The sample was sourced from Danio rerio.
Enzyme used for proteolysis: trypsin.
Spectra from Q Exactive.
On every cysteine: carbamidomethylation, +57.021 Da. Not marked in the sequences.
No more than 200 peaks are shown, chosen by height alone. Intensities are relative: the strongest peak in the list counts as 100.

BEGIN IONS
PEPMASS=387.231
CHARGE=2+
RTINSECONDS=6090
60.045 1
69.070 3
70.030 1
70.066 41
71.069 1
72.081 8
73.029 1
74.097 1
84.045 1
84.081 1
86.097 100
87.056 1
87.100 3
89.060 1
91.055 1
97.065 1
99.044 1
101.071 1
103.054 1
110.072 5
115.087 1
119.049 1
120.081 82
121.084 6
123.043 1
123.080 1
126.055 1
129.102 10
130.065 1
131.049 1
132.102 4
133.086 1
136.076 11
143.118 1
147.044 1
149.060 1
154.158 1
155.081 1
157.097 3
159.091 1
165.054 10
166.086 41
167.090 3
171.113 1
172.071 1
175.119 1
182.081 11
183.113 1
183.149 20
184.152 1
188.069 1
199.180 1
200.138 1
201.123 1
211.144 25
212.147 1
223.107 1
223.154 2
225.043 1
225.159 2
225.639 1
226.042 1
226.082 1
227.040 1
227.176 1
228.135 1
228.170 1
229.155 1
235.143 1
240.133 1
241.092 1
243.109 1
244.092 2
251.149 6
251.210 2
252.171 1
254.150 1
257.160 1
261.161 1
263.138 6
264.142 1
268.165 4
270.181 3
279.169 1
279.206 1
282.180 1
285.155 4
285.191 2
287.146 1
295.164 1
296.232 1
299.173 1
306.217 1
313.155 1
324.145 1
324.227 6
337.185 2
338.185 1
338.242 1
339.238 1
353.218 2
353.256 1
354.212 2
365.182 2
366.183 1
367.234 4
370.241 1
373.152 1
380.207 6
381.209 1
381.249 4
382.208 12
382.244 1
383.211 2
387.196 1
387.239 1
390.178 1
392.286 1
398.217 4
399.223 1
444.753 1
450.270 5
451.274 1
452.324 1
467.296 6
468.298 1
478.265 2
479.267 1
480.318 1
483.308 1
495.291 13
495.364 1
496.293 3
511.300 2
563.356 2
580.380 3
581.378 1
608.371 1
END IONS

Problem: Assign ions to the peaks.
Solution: 166.086: y1 +F | 279.169: y2 +L | 211.144: b2 +IP | 324.227: b3 +I | 381.249: b4 +G | 495.291: b5 +N | 608.371: b6 +L | 261.161: y2-H2O | 306.217: b3-H2O | 478.265: b5-NH3 | 183.149: a2 | 296.232: a3 | 353.256: a4 | 467.296: a5 | 580.380: a6 | 143.118: int. IG-CO | 171.113: int. IG | 172.071: int. GN | 200.138: int. NL-CO | 228.135: int. NL | 268.165: int. PIG | 285.155: int. IGN | 382.208: int. PIGN | 70.066: immonium P | 86.097: immonium L/I | 87.056: immonium N | 120.081: immonium F | 71.069: immonium P isotope | 87.100: immonium L/I isotope | 121.084: immonium F isotope | 167.090: y1 isotope | 184.152: a2 isotope | 212.147: b2 isotope | 383.211: int. PIGN isotope | 468.298: a5 isotope | 479.267: b5-NH3 isotope | 496.293: b5 isotope | 581.378: a6 isotope

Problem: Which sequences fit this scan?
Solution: IPIGNLF
Match confidence: fairly high

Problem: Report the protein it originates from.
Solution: Epiphycan (epyc, B0S5X0), residues 706 to 712.

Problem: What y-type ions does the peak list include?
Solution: y1 and y2.

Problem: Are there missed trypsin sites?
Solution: Missed cleavages: none.

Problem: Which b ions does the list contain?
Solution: b2, b3, b4, b5 and b6.